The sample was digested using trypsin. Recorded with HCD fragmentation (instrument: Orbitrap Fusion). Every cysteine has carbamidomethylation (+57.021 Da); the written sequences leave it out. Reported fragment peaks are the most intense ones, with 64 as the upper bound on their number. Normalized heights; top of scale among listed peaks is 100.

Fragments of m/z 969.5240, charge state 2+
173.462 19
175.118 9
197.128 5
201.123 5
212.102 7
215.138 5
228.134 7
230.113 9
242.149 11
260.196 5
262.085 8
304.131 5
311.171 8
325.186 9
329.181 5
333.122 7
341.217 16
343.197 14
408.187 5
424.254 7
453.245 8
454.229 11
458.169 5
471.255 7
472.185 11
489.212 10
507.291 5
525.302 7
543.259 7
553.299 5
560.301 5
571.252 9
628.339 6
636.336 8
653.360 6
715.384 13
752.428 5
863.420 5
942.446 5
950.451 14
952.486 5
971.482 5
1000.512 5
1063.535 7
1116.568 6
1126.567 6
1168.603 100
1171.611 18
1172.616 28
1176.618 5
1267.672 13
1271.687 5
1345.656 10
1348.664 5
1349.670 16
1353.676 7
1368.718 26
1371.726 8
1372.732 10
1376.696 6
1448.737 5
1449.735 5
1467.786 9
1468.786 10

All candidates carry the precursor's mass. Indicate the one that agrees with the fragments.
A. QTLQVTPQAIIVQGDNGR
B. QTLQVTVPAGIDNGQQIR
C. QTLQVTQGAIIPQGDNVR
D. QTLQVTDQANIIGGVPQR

Final answer: B, QTLQVTVPAGIDNGQQIR. Matched fragment ions of the b and y series: 7 for A, 10 for B, 7 for C and 7 for D.

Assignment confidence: 99%
Assignments: 175.118 is y1, 197.128 is int VP, 201.123 is int VT, 212.102 is b2-H2O, 215.138 is int TL, 228.134 is int QV, 230.113 is b2, 242.149 is int LQ, 311.171 is int QVT-H2O, 325.186 is b3-H2O, 329.181 is int QVT, 341.217 is int LQV, 343.197 is b3, 453.245 is b4-H2O, 454.229 is b4-NH3, 471.255 is b4, 553.299 is b5-NH3, 653.360 is b6-H2O, 715.384 is y6, 752.428 is b7-H2O, 1000.512 is y9, 1168.603 is y11, 1267.672 is y12, 1368.718 is y13, 1467.786 is y14, 1468.786 is y14 M+1